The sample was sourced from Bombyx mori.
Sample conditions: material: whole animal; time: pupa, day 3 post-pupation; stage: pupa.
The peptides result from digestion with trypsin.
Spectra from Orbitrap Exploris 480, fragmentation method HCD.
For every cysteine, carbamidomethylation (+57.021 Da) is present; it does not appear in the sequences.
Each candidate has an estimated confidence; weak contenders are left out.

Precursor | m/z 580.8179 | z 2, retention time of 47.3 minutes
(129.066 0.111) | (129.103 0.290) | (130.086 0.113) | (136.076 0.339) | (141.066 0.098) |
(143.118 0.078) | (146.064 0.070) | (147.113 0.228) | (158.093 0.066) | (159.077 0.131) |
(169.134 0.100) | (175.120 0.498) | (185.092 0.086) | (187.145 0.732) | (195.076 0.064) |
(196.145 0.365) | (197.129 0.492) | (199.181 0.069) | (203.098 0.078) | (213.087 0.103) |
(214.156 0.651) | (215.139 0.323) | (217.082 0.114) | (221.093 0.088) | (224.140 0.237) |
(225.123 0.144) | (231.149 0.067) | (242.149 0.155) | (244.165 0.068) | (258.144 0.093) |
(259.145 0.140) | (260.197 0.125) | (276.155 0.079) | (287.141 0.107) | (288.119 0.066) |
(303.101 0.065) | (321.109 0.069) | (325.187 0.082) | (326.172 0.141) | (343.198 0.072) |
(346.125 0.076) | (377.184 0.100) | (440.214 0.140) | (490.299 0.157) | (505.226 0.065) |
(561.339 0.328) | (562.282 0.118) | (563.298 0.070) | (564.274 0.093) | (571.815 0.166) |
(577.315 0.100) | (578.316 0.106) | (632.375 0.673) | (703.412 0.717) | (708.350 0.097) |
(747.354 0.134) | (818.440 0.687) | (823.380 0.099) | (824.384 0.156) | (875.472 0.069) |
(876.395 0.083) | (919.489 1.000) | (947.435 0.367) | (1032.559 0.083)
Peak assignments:
y1-NH3: 158.093
y1: 175.120
internal LT-CO: 187.145
internal LT-H2O: 197.129
a2: 214.156
internal LT: 215.139
internal TN(+0.98): 217.082
b2-H2O: 224.140
b2-NH3: 225.123
b2: 242.149
internal TN(+0.98)A: 288.119
b3-H2O: 325.187
b3-NH3: 326.172
b3: 343.198
b4-H2O: 440.214
y4: 490.299
y5: 561.339
precursor-H2O^2: 571.815
y6: 632.375
y7: 703.412
y8: 818.440
y9: 919.489
Ranking: {"QLTN(+0.98)AAATTIR": "99%"}
Monoisotopic mass: 1159.6197 Da; Error: +1.3 ppm; Matched intensity: 60%; Bonds covered: 7 of 10; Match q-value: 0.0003; Order not fixed by the main ion series: Q1-L2, T8-I10